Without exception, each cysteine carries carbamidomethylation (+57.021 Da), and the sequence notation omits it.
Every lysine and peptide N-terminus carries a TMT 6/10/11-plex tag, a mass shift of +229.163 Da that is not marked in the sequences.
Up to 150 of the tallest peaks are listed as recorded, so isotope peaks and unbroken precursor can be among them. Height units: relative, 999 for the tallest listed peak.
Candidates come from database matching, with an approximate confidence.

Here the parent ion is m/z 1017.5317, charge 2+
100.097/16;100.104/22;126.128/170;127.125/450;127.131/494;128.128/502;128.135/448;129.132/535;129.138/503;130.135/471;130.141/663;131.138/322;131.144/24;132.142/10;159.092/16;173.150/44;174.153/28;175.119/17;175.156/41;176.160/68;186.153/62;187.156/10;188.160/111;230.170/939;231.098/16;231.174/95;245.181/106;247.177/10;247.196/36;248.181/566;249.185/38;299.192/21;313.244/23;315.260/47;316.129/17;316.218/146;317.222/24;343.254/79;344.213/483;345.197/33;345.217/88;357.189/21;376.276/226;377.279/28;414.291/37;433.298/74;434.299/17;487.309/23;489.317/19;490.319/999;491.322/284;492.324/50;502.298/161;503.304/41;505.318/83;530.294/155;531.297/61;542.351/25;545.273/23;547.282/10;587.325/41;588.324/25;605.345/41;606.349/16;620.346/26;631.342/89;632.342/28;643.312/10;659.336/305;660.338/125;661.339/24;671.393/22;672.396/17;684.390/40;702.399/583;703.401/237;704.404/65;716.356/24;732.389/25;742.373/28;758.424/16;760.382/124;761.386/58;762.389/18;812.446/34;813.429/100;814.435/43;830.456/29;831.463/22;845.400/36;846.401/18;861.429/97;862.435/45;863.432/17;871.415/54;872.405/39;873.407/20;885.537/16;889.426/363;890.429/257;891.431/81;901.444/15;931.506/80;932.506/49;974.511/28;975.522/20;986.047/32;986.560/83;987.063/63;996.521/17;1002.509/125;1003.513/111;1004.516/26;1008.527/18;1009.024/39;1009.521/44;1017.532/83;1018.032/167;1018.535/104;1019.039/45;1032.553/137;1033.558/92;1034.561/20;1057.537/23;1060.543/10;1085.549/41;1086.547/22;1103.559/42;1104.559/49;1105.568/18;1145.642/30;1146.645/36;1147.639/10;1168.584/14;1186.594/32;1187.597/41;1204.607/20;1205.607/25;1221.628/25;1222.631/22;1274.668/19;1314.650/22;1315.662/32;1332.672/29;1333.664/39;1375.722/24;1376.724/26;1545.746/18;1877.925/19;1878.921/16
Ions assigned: y1 = 376.276, y2 = 433.298, y3 = 490.319, y4 = 605.345, y5 = 702.399, y6 = 830.456, y7 = 931.506, y8 = 1032.553, y9 = 1145.642, y10 = 1274.668, y11 = 1375.722, b1 = 344.213, b2 = 530.294, b3 = 659.336, b4 = 760.382, b5 = 889.426, b6 = 1002.509, b7 = 1103.559, b8 = 1204.607, b9 = 1332.672, y5-H2O = 684.390, y6-H2O = 812.446, y6-NH3 = 813.429, b4-H2O = 742.373, b5-H2O = 871.415, b5-NH3 = 872.405, b7-H2O = 1085.549, b8-H2O = 1186.594, b9-H2O = 1314.650, a1 = 316.218, a2 = 502.298, a3 = 631.342, a4 = 732.389, a5 = 861.429, a6 = 974.511, precursor-H2O++ = 1008.527, precursor-NH3++ = 1009.024, precursor++ = 1017.532, ET internal = 231.098, WE internal = 316.129, Imm-W = 159.092, cleaved tag = 230.170, tag reporter = 126.128, tag reporter = 127.125, tag reporter = 127.131, tag reporter = 128.128, tag reporter = 128.135, tag reporter = 129.132, tag reporter = 129.138, tag reporter = 130.135, tag reporter = 130.141, tag reporter = 131.138, tag reporter = 131.144, tag reporter iso1 = 132.142, cleaved tag iso1 = 231.174, a1 iso1 = 317.222, b1 iso1 = 345.217, y1 iso1 = 377.279, y2 iso1 = 434.299, y3 iso1 = 491.322, y3 iso2 = 492.324, a2 iso1 = 503.304, b2 iso1 = 531.297, y4 iso1 = 606.349, a3 iso1 = 632.342, b3 iso1 = 660.338, b3 iso2 = 661.339, y5 iso1 = 703.401, y5 iso2 = 704.404, b4 iso1 = 761.386, b4 iso2 = 762.389, y6-NH3 iso1 = 814.435, y6 iso1 = 831.463, a5 iso1 = 862.435, a5 iso2 = 863.432, b5-NH3 iso1 = 873.407, b5 iso1 = 890.429, b5 iso2 = 891.431, y7 iso1 = 932.506, a6 iso1 = 975.522, b6 iso1 = 1003.513, b6 iso2 = 1004.516, precursor-NH3++ iso1 = 1009.521, precursor++ iso1 = 1018.032, precursor++ iso2 = 1018.535, precursor++ iso3 = 1019.039, y8 iso1 = 1033.558, y8 iso2 = 1034.561, b7-H2O iso1 = 1086.547, b7 iso1 = 1104.559, b7 iso2 = 1105.568, y9 iso1 = 1146.645, y9 iso2 = 1147.639, b8-H2O iso1 = 1187.597, b8 iso1 = 1205.607, b9-H2O iso1 = 1315.662, b9 iso1 = 1333.664, y11 iso1 = 1376.724
Putative peptide: NWETEITTQPDGGK, probability 99%
Formula: C83[13C]8H142N20[15N]2O30
Monoisotopic mass: 2033.0471 Da
Cleavages seen: 13 of 13
Observed mass: 2033.049 Da
Stretches of unproven order: none

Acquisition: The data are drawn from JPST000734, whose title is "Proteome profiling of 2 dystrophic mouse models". Organism: Mus musculus. Experimental condition: strain: C57BL/6 background; material: tibialis anterior muscle; health: mixed: healthy and Duchenne muscular dystrophy models; time: 16 weeks of age; multiplexed genotypes: wild type, mdx, mdx52 (3 mice each); fraction: IEF fraction 24. The proteins underwent trypsin digestion. Instrument and fragmentation method: Q Exactive, HCD.